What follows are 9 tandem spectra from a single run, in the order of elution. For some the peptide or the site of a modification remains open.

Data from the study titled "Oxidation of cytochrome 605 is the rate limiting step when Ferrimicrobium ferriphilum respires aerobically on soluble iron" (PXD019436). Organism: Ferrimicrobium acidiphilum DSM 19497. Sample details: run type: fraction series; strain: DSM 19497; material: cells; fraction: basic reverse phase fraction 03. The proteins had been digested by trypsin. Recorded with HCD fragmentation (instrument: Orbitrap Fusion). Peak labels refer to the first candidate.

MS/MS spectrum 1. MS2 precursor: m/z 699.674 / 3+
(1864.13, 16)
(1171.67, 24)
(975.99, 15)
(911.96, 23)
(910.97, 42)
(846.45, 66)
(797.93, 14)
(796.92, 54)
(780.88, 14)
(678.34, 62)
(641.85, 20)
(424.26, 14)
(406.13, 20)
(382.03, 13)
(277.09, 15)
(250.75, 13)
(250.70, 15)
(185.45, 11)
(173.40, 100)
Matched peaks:
| m/z | ion |
|---|---|
| 846.45 | y(14)^2 |
| 678.34 | precursor-CH4SO^3 |
| 796.92 | y(13)^2 |
| 910.97 | y(15)^2 |
| 1171.67 | y(10) |
| 641.85 | y(11)-H2O^2 |
| 406.13 | b(3) |
| 277.09 | b(2) |
Matches:
1. M[+15.9949]Q[+0.9840]EVYQ[+0.9840]EPIKESLVTER, very likely
Modified residues: oxidation on M1, deamidation on Q2 and deamidation on Q6; Formula: C90H145N21O34S; Order not shown by the fragments: M1-Q2, Y5-E7, P8-R17

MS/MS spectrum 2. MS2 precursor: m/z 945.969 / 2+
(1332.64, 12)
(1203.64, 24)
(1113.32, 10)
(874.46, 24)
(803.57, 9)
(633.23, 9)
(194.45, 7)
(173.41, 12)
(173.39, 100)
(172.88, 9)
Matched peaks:
| m/z | ion |
|---|---|
| 874.46 | y(8) |
| 1203.64 | y(11) |
| 1332.64 | y(12) |
Matches:
1. DTITQESELGETELVAR, toss-up

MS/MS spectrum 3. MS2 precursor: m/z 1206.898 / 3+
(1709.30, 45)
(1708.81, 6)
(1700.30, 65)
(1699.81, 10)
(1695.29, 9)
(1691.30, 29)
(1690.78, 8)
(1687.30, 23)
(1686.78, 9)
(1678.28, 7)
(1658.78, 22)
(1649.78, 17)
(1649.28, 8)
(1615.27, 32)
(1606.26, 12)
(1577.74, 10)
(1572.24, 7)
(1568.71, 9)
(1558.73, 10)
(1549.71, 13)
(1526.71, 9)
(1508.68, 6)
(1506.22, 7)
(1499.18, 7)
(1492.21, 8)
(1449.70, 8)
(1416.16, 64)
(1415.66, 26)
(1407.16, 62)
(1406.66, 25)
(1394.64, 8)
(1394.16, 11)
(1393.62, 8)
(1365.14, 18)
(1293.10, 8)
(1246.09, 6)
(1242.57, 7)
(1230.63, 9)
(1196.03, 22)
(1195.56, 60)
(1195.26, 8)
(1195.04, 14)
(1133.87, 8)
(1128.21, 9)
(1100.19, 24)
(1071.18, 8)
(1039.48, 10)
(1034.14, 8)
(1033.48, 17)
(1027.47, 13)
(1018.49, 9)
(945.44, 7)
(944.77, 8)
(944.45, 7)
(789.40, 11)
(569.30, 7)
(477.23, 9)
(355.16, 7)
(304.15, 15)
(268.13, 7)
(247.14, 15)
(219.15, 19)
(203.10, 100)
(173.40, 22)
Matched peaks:
| m/z | ion |
|---|---|
| 203.10 | y(2) |
| 1700.30 | b(32)-NH3^2 |
| 1416.16 | b(26)^2+i |
| 1407.16 | b(26)-NH3^2 |
| 1415.66 | b(26)^2 |
| 1406.66 | b(26)-H2O^2 |
| 219.15 | a(2) |
| 1365.14 | b(25)^2 |
| 1649.78 | b(31)-NH3^2 |
| 247.14 | b(2) |
| 304.15 | y(3) |
| 1195.04 | b(21)^2 |
| 1549.71 | b(29)-NH3^2 |
| 1027.47 | b(18)^2 |
| 1606.26 | b(30)-NH3^2 |
| 789.40 | y(8) |
| 1699.81 | b(32)-H2O^2 |
| 1039.48 | y(20)^2 |
| 1230.63 | y(13) |
| 1018.49 | b(18)-H2O^2 |
| 1686.78 | y(32)^2 |
| 477.23 | b(4) |
| 1649.28 | b(31)-H2O^2 |
| 1499.18 | b(28)-NH3^2 |
| 1678.28 | y(32)-NH3^2 |
| 1506.22 | y(29)^2 |
| 1708.81 | b(32)^2 |
Matches:
1. FVTEMNSYAQSLGLHHTHYGDPSGVTPSTLSTPS, very likely
Modified residues: none; Formula: C158H236N42O54S; Order not shown by the fragments: F1-V2, T3-E4, N6-L14, H15-H18, Y19-D21, P22-V25, P27-S31, P33-S34

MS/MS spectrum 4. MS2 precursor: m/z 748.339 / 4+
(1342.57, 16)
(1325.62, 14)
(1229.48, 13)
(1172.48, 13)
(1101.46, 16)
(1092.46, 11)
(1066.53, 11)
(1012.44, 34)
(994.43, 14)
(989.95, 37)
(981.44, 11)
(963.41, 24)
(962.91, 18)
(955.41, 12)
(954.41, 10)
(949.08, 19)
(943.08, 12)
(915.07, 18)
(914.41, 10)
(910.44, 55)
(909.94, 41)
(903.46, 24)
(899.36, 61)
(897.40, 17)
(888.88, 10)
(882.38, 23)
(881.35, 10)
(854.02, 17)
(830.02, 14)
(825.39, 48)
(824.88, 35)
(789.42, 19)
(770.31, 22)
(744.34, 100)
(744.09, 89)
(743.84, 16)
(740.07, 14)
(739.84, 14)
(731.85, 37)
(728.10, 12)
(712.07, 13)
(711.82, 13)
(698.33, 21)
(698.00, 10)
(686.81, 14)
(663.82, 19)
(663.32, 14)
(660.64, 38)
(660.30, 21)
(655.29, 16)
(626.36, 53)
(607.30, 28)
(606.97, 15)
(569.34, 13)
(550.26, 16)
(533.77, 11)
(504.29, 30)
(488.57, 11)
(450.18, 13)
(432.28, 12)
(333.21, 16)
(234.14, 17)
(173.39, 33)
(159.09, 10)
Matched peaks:
| m/z | ion |
|---|---|
| 744.34 | precursor-NH3^4+i |
| 744.09 | precursor-NH3^4 |
| 899.36 | b(7) |
| 910.44 | y(16)^2+i |
| 626.36 | y(6) |
| 825.39 | y(14)^2+i |
| 909.94 | y(16)^2 |
| 660.64 | y(17)^3+i |
| 989.95 | y(17)^2 |
| 731.85 | y(13)^2 |
| 824.88 | y(14)^2 |
| 1012.44 | b(8) |
| 504.29 | b(4) |
| 607.30 | y(16)^3+i |
| 903.46 | y(8) |
| 963.41 | b(16)^2+i |
| 770.31 | b(6) |
| 660.30 | y(17)^3 |
| 698.33 | y(18)^3+i |
| 663.82 | y(12)^2+i |
| 789.42 | y(7) |
| 962.91 | b(16)^2 |
| 897.40 | b(15)^2 |
| 234.14 | y(2) |
| 1342.57 | b(11) |
| 743.84 | precursor-H2O^4 |
| 1101.46 | b(18)^2 |
| 550.26 | y(14)^3 |
| 333.21 | y(3) |
| 655.29 | b(5) |
| 606.97 | y(16)^3 |
| 1325.62 | y(12) |
| 663.32 | y(12)^2 |
| 994.43 | b(8)-H2O |
| 569.34 | y(5) |
| 1172.48 | b(9) |
| 1229.48 | b(10) |
| 450.18 | b(7)^2 |
| 432.28 | y(4) |
| 1066.53 | y(9) |
| 1092.46 | b(18)-H2O^2 |
| 533.77 | y(9)^2 |
| 981.44 | y(17)-NH3^2 |
| 881.35 | b(7)-H2O |
| 159.09 | imm W |
| 698.00 | y(18)^3 |
| 888.88 | b(15)-NH3^2 |
Matches:
1. FTVRC[+47.9847]DELC[+57.0215]GIWHGAMYNYGHVVSK, very likely
Modified residues: trioxidation on C5 and carbamidomethylation on C9; Formula: C131H192N36O39S3; Order not shown by the fragments: F1-R4, G14-A15, S24-K25

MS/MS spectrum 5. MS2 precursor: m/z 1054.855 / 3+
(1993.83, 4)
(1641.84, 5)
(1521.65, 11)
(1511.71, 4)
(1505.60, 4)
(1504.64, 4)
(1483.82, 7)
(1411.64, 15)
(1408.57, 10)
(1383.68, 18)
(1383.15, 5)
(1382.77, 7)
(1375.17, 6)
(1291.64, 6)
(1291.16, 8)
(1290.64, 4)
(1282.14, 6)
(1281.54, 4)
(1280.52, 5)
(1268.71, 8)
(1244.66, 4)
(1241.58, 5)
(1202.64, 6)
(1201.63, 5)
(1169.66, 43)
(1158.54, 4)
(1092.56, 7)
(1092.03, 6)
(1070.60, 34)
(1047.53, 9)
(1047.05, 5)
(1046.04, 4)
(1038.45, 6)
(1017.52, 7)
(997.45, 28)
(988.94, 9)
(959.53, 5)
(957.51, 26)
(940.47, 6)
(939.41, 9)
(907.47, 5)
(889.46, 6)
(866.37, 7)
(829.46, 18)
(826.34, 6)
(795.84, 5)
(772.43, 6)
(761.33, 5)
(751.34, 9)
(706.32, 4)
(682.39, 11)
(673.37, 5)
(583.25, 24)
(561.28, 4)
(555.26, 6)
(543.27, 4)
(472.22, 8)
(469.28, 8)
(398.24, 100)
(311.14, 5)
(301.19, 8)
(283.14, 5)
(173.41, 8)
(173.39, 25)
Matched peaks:
| m/z | ion |
|---|---|
| 398.24 | y(4) |
| 1169.66 | y(11) |
| 1070.60 | y(10) |
| 957.51 | y(9) |
| 583.25 | b(5) |
| 829.46 | y(8) |
| 682.39 | y(7) |
| 1521.65 | b(15) |
| 1408.57 | b(14) |
| 751.34 | b(7) |
| 1268.71 | y(12) |
| 301.19 | y(3) |
| 469.28 | y(5) |
| 866.37 | b(8) |
| 1382.77 | y(13) |
| 1483.82 | y(14) |
| 940.47 | y(9)-NH3 |
| 555.26 | a(5) |
| 1282.14 | y(26)-NH3^2 |
| 1280.52 | b(13) |
| 283.14 | a(2) |
| 311.14 | b(2) |
| 1290.64 | y(26)^2 |
| 1504.64 | b(15)-NH3 |
Matches:
1. FYSGQPAN[+0.9840]GNGGEQLSATNVVIQFVNAPPGK, likely
2. FYSGQPANGN[+0.9840]GGEQLSATNVVIQFVNAPPGK, long shot
Same sequence; the site is what is uncertain.

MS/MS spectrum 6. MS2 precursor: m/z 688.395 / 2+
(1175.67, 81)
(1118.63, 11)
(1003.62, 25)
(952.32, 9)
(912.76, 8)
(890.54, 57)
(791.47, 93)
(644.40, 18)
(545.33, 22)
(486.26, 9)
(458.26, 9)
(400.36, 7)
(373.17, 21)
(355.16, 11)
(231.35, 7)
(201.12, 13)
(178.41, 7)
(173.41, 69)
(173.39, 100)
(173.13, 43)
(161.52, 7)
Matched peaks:
| m/z | ion |
|---|---|
| 791.47 | y(7) |
| 1175.67 | y(11) |
| 890.54 | y(8) |
| 173.13 | a(2) |
| 1003.62 | y(9) |
| 545.33 | y(5) |
| 373.17 | b(4) |
| 644.40 | y(6) |
| 201.12 | b(2) |
| 355.16 | b(4)-H2O |
| 486.26 | b(5) |
| 458.26 | a(5) |
Matches:
1. SLGN[+0.9840]LVFVGDLLK, very likely
Modified residues: deamidation on N4; Formula: C64H106N14O19; Order not shown by the fragments: S1-L2, G3-N4, G9-K13

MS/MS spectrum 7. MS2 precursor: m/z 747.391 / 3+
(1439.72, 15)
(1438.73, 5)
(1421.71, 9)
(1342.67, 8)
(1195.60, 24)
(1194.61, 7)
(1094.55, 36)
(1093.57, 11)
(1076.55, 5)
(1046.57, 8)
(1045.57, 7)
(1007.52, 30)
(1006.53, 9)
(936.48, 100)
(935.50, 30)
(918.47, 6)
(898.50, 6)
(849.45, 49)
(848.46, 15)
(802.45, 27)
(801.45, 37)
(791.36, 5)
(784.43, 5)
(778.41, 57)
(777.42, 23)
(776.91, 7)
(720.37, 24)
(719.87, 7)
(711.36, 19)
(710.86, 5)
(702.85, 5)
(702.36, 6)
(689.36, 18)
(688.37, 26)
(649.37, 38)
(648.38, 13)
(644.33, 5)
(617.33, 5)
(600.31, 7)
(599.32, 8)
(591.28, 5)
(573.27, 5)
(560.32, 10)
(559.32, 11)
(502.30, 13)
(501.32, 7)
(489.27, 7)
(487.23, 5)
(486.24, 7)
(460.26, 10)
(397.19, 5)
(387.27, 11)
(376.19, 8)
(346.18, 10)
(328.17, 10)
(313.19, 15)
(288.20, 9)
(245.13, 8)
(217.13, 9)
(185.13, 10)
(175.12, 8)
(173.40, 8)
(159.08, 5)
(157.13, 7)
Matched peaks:
| m/z | ion |
|---|---|
| 936.48 | y(8) |
| 778.41 | y(6) |
| 849.45 | y(7) |
| 649.37 | y(5) |
| 801.45 | b(7) |
| 1094.55 | y(10) |
| 1007.52 | y(9) |
| 688.37 | b(6) |
| 1195.60 | y(11) |
| 720.37 | y(13)^2 |
| 711.36 | y(13)-H2O^2 |
| 313.19 | b(3) |
| 1439.72 | y(13) |
| 502.30 | y(4) |
| 559.32 | b(5) |
| 387.27 | y(3) |
| 346.18 | PFT internal |
| 460.26 | b(4) |
| 328.17 | PFT-H2O internal |
| 185.13 | b(2) |
| 217.13 | PF-CO internal |
| 1421.71 | y(13)-H2O |
| 288.20 | y(2) |
| 245.13 | PF internal |
| 376.19 | FVE internal |
| 175.12 | y(1) |
| 1342.67 | y(12) |
| 1046.57 | b(9)+i |
| 1045.57 | b(9) |
| 776.91 | y(14)^2 |
| 157.13 | a(2) |
| 489.27 | FVEL internal |
| 918.47 | y(8)-H2O |
| 898.50 | b(8) |
| 1076.55 | y(10)-H2O |
| 784.43 | b(7)-NH3 |
| 159.08 | SA internal |
| 591.28 | PFTSAS internal |
Matches:
1. LAQFVELPFTSASAEFN[+0.9840]VLR, very likely
Modified residues: deamidation on N17; Formula: C104H158N24O31; Order not shown by the fragments: L1-A2

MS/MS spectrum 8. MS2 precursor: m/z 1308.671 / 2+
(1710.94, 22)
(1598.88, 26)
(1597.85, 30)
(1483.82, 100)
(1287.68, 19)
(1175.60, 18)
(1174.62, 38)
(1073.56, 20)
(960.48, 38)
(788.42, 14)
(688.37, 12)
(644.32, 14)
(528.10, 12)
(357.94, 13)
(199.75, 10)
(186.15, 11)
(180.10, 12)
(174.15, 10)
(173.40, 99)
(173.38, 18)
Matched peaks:
| m/z | ion |
|---|---|
| 1483.82 | y(14) |
| 1174.62 | y(11) |
| 960.48 | y(9) |
| 1597.85 | y(15) |
| 1710.94 | y(16) |
| 1073.56 | y(10) |
| 1287.68 | y(12) |
| 788.42 | y(7) |
Matches:
1. VFQDPMTSLNPVLTIGDQIAETAR, very likely
Modified residues: none; Formula: C114H186N30O38S; Order not shown by the fragments: V1-S8, P11-V12, G16-D17, Q18-R24

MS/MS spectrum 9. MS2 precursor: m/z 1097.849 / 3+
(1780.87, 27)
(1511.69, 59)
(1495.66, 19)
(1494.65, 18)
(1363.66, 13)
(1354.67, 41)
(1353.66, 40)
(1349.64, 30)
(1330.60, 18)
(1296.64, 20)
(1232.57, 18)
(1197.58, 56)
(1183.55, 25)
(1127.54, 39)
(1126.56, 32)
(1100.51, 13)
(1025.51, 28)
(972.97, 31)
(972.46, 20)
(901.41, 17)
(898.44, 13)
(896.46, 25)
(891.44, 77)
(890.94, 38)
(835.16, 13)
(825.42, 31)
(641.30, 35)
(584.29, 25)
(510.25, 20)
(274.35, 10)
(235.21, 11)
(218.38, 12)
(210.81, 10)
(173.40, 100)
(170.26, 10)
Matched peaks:
| m/z | ion |
|---|---|
| 891.44 | y(17)^2+i |
| 1511.69 | b(13) |
| 1197.58 | y(11) |
| 1354.67 | y(13)+i |
| 1353.66 | y(13) |
| 890.94 | y(17)^2 |
| 641.30 | y(5) |
| 1126.56 | y(10) |
| 972.97 | y(18)^2+i |
| 825.42 | y(7) |
| 1025.51 | y(9) |
| 1780.87 | y(17) |
| 1183.55 | b(11)-H2O |
| 896.46 | y(8) |
| 510.25 | y(4) |
| 972.46 | y(18)^2 |
| 1296.64 | y(12) |
| 1495.66 | b(13)-NH3+i |
| 1494.65 | b(13)-NH3 |
| 1330.60 | b(12)-H2O |
| 901.41 | b(8) |
| 1100.51 | b(10) |
Matches:
1. WSNEPSSLQATFYPGSWGVATQ[+0.9840]AAIMSFEK, very likely
Modified residues: deamidation on Q22; Formula: C150H215N35O47S; Order not shown by the fragments: W1-L8, Q9-A10, T11-F12, P14-W17, A24-I25, S27-K30